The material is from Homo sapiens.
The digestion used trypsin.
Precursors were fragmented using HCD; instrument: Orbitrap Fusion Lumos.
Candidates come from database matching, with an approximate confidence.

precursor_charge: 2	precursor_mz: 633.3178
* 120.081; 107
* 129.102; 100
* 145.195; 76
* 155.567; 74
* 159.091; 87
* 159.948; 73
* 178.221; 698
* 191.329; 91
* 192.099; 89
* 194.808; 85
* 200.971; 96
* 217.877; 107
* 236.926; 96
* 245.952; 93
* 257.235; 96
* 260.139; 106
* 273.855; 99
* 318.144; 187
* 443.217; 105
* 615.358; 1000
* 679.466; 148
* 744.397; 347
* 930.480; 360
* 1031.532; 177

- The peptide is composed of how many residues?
  It contains 9 residues.

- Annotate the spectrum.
  615.358 is y4, 744.397 is y5, 930.480 is y6, 1031.532 is y7, 318.144 is b3-H2O, 120.081 is F immonium, 159.091 is W immonium

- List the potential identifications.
  - FSTWEPTK(+114.04)R 99%

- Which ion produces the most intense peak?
  Ion y4 is the peak at m/z 615.358: the last 4 residues (PTKR), charge 1+.

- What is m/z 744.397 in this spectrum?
  That peak, m/z 744.397, is y5: the last 5 residues (EPTKR), charge 1+.

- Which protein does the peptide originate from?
  Ubiquitin carboxyl-terminal hydrolase 22 (USP22, Q9UPT9), residues 145 to 153.